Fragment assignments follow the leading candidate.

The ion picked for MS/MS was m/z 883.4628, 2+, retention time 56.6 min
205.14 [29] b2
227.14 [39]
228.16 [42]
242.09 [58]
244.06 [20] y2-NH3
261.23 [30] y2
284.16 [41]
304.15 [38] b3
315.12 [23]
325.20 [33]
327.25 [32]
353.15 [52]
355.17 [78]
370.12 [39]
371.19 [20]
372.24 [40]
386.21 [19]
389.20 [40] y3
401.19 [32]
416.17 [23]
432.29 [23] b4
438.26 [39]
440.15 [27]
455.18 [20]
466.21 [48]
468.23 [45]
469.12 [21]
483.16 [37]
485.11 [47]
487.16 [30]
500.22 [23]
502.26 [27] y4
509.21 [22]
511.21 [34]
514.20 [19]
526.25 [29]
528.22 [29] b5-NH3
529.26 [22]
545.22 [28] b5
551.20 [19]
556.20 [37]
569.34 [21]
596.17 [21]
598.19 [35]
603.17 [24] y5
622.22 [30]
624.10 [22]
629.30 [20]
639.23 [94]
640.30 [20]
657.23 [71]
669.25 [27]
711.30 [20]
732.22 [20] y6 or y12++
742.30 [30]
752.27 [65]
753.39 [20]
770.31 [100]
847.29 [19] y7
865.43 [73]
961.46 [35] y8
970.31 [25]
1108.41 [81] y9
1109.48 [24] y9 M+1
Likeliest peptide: GFVQLLFNDETLQNK
Certainty: 0.99
PTMs: none
Cleavages seen: 11 of 14
Taxon: Bacillus subtilis
Neutral mass: 1764.911 Da
Order taken from the database: G1-F2, D9-E10, N14-K15

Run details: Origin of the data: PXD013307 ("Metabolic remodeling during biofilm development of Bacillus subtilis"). Derived from Bacillus subtilis subsp. subtilis NCIB 3610 = ATCC 6051 = DSM 10. Conditions of this sample: strain: NCIB 3610; material: pellicle biofilm cells; time: 28 h. Digestion enzyme: trypsin. Fragmentation technique: HCD. Low-resolution MS/MS; allow 0.5 m/z on fragment masses.